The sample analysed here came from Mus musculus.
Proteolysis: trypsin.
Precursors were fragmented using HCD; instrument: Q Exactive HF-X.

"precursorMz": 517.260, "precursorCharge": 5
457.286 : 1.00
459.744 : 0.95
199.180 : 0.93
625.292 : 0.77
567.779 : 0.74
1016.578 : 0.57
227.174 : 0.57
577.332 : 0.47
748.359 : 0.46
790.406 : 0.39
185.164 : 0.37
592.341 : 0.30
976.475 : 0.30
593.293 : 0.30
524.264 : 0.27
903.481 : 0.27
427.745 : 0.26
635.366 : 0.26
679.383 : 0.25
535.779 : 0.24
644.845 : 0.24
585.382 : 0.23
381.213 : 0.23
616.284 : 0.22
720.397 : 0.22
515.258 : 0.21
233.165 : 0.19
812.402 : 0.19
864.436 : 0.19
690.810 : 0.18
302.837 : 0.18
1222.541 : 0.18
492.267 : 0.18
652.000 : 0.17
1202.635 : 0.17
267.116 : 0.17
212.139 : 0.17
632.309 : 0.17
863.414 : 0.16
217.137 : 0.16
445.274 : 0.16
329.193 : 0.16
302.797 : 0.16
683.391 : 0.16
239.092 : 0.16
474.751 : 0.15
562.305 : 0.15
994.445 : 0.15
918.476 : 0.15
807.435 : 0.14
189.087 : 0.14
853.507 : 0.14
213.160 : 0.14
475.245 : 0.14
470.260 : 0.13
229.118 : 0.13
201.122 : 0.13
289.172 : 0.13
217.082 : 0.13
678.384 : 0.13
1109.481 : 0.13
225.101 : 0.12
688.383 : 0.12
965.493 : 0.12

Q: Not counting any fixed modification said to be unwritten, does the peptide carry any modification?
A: Yes: oxidation on M16.

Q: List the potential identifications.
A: ILIDIREYWMDSEGEM[+15.9949]KPGRK
Estimated probability: 0.99

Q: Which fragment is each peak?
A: internal SE-CO (189.09) | a(2) (199.18) | internal ID-CO (201.12) | internal SE (217.08) | b(2) (227.17) | internal ID (229.12) | y(8)-CH4SO++ (427.75) | y(4) (457.29) | y(8)++ (459.74) | y(9)-CH4SO++ (492.27) | y(9)-H2O++ (515.26) | y(9)++ (524.26) | y(10)-CH4SO++ (535.78) | y(10)++ (567.78) | y(5) (585.38) | y(11)-CH4SO++ (593.29) | y(11)-H2O++ (616.28) | y(11)++ (625.29) | y(12)++ (690.81) | b(7) (853.51) | y(8) (918.48) | b(8) (1016.58) | b(9) (1202.64)
Probably mixed in: VLEQLTGQTPVFSK, 3+, precursor 516.29. Ions: b(2) (213.16) | y(3) (381.21) | b(4) (470.26) | y(5) (577.33) | y(6) (678.38)